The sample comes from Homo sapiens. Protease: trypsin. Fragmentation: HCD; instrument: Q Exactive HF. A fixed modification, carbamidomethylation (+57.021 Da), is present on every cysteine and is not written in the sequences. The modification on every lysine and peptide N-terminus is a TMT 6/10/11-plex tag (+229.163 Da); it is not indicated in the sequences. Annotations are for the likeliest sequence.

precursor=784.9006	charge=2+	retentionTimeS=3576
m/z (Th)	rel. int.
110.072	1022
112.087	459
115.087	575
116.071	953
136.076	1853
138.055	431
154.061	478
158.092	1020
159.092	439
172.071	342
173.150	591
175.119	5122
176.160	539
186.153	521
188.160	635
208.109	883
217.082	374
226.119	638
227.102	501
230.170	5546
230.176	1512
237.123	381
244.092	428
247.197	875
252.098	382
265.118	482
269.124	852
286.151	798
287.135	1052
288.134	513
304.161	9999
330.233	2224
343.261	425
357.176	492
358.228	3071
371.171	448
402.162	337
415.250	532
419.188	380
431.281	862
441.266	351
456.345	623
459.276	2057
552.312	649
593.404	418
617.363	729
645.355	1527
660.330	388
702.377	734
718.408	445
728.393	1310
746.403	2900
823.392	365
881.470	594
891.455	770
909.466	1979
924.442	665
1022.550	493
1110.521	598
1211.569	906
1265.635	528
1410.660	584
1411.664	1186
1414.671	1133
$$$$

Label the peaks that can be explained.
{"imm R-NH3": 112.087, "imm Y": 136.076, "y1-NH3": 158.092, "imm W": 159.092, "y1": 175.119, "cleaved tag": 230.170, "internal-TY-CO": 237.123, "internal-QD": 244.092, "internal-TY": 265.118, "y2-H2O": 286.151, "y2-NH3": 287.135, "internal-TW": 288.134, "y2": 304.161, "a1": 330.233, "internal-LQD": 357.176, "b1": 358.228, "y3-NH3": 402.162, "y3": 419.188, "a2": 431.281, "b2-H2O": 441.266, "b2": 459.276, "a3": 617.363, "b3": 645.355, "y5": 660.330, "a4": 718.408, "b4-H2O": 728.393, "b4": 746.403, "y6": 823.392, "a5": 881.470, "b5-H2O": 891.455, "b5": 909.466, "y7": 924.442, "b6": 1022.550, "y8": 1110.521, "y9": 1211.569, "b8": 1265.635}

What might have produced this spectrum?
{"QTWTYLQDER": "99%"}

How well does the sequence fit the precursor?
m/z (calc) = 784.8990; error = +2.1 ppm.

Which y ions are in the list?
y1, y2, y3, y5, y6, y7, y8 and y9.

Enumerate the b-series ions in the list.
b1, b2, b3, b4, b5, b6 and b8.

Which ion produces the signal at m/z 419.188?
The peak at m/z 419.188 is y3: the last 3 residues (DER), charge 1+.